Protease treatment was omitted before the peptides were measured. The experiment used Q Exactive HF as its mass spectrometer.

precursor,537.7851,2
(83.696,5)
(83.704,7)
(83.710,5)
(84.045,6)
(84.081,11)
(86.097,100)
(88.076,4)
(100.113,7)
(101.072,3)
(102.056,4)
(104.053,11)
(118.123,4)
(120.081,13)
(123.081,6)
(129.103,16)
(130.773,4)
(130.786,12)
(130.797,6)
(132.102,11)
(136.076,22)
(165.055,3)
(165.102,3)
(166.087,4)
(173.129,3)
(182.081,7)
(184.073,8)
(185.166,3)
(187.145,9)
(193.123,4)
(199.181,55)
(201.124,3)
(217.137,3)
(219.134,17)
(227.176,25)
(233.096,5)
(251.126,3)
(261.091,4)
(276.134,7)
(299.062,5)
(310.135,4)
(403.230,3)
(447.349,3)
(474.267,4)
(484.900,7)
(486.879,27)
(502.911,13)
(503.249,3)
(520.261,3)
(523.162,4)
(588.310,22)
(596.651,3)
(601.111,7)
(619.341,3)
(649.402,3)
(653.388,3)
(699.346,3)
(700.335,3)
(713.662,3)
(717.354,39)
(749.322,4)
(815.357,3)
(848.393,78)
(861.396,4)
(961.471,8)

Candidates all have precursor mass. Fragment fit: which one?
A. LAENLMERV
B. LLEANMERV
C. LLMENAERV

Candidate C. Matched fragment ions of the b and y series: 2 for A, 4 for B and 7 for C.

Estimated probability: 0.99
Fragment ions:
84.045 imm E-18
86.097 imm L/I
102.056 imm E
104.053 imm M
199.181 a(2)
227.176 b(2)
233.096 internal-ME-28
261.091 internal-ME
403.230 y(3)
474.267 y(4)
588.310 y(5)
699.346 y(6)-18
717.354 y(6)
848.393 y(7)
961.471 y(8)